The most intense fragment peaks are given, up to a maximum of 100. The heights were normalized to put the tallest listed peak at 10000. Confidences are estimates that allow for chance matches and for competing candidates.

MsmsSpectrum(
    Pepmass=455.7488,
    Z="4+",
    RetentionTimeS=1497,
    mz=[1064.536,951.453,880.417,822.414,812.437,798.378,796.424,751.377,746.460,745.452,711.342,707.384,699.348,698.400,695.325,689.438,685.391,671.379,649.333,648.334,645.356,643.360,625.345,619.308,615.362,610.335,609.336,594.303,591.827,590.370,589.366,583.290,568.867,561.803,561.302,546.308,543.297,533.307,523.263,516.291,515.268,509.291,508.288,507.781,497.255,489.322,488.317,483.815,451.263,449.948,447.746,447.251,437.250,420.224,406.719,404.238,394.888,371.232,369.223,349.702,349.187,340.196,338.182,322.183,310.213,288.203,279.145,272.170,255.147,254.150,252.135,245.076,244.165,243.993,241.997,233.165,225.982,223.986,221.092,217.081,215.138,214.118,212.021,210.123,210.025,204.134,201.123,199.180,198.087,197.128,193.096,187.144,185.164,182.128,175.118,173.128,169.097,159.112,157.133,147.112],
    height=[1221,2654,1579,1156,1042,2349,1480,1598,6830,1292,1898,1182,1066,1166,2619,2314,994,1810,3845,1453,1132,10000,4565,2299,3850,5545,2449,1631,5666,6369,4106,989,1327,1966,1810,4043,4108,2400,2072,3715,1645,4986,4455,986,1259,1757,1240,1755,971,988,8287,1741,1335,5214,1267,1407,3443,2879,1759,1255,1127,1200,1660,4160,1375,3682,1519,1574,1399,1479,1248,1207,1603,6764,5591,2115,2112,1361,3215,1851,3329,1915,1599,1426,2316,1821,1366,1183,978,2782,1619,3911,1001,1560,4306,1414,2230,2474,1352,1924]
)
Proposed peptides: unassigned
Precursor neutral mass: 1818.966 Da

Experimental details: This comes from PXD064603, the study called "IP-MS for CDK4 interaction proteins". The sample derives from Homo sapiens. Recorded for this sample: strain: HEK-293T; material: cells; genotype: Flag-CDK4 overexpression; treatment: anti-Flag immunoprecipitation; time: 48 h after transfection; extract: Flag M2-agarose pull-down, SDS-PAGE. For digestion, trypsin was used. Instrument: Orbitrap Fusion Lumos, HCD.